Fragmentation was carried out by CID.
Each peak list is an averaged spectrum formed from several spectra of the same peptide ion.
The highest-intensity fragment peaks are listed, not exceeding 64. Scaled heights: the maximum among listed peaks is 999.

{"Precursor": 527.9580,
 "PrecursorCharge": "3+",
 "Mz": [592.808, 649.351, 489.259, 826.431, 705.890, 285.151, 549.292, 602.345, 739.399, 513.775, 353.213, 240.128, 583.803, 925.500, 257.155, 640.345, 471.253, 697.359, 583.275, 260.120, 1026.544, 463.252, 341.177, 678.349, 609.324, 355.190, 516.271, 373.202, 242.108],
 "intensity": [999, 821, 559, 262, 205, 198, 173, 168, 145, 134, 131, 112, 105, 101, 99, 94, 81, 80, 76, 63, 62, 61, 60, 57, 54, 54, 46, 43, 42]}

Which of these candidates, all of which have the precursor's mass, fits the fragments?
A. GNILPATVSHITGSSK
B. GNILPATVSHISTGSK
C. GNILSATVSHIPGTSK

C, that is, GNILSATVSHIPGTSK.

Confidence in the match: almost certain, 99%
Interpreted peaks: 242.108 [int(SAT-H2O)], 257.155 [a3], 260.120 [int(SAT)], 285.151 [b3], 373.202 [int(LSAT)], 463.252 [y9++], 471.253 [y5-H2O], 489.259 [y5], 513.775 [y10++], 549.292 [y11++], 583.803 [y12-H2O++], 592.808 [y12++], 602.345 [y6], 649.351 [y13++], 705.890 [y14++], 739.399 [y7], 826.431 [y8], 925.500 [y9], 1026.544 [y10]